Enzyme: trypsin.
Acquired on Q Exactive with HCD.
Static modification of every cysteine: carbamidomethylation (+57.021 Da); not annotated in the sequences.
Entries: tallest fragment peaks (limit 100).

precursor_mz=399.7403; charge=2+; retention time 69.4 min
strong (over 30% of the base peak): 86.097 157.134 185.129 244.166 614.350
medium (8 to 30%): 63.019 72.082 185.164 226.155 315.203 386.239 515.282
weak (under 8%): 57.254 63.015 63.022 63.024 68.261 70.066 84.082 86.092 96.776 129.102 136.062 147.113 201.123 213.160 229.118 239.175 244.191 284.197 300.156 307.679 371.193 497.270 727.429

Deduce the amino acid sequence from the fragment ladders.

Precursor m/z = 399.7403, charge = 2+, neutral mass = 797.466 Da.

y series, C-terminal residue first, counted from water plus a proton (19.018):
y1 147.113: +128.095 = K
y2 244.166: +97.053 = P
y3 315.203: +71.037 = A
y4 386.239: +71.036 = A
y5 515.282: +129.043 = E
y6 614.350: +99.068 = V
y7 727.429: +113.079 = L/I
What remains between the final y ion and the whole peptide (MH+)? 71.04 = A

b-ion series, N-terminus onward, starting at 1.007 (a proton):
b2 185.129: +184.122 = possibly A + L/I
b3 284.197: +99.068 = V

The peptide comes out as ALVEAAPK, calculated mass 797.465 Da. The mass differences alone cannot distinguish L from I.

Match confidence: firm
Peak identities: 157.134 -> a2, 244.166 -> y2, 86.097 -> immonium L/I, 614.350 -> y6, 185.129 -> b2, 72.082 -> immonium V, 515.282 -> y5, 386.239 -> y4, 315.203 -> y3, 226.155 -> y2-H2O, 185.164 -> int. LV-CO, 300.156 -> int. VEA, 229.118 -> int. VE, 70.066 -> immonium P, 147.113 -> y1, 371.193 -> int. VEAA, 129.102 -> y1-H2O, 497.270 -> y5-H2O, 201.123 -> int. VE-CO, 213.160 -> int. LV, 307.679 -> y6 2+, 84.082 -> immonium K-NH3, 727.429 -> y7, 284.197 -> b3